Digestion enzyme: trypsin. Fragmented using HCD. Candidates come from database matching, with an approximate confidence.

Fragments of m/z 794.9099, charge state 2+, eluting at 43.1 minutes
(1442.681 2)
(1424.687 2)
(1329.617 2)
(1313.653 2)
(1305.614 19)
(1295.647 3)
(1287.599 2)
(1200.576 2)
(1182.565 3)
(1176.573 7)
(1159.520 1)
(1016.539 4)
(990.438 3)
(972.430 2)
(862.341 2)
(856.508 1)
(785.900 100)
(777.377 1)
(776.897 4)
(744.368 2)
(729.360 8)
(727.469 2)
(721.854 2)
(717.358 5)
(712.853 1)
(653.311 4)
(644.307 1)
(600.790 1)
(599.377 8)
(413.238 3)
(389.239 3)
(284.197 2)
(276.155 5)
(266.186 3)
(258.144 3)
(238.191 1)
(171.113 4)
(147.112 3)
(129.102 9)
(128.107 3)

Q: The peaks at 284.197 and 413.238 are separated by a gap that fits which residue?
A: Peak-to-peak difference 129.041; matches glutamate (E), residue mass 129.043.

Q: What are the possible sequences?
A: (+42.01)-LKEC(+57.02)C(+57.02)EKPLLEK, 0.99

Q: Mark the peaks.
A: 128.107: a1, 129.102: y1-H2O, 147.112: y1, 258.144: y2-H2O, 266.186: b2-H2O, 276.155: y2, 284.197: b2, 389.239: y3, 413.238: b3, 599.377: y5, 600.790: b9²⁺, 644.307: y10-H2O²⁺, 653.311: y10²⁺, 712.853: b11-H2O²⁺, 717.358: y11²⁺, 721.854: b11²⁺, 727.469: y6, 785.900: parent-H2O²⁺, 856.508: y7, 862.341: b6, 972.430: b7-H2O, 990.438: b7, 1016.539: y8, 1176.573: y9, 1182.565: b9-H2O, 1200.576: b9, 1287.599: y10-H2O, 1295.647: b10-H2O, 1305.614: y10, 1313.653: b10, 1424.687: b11-H2O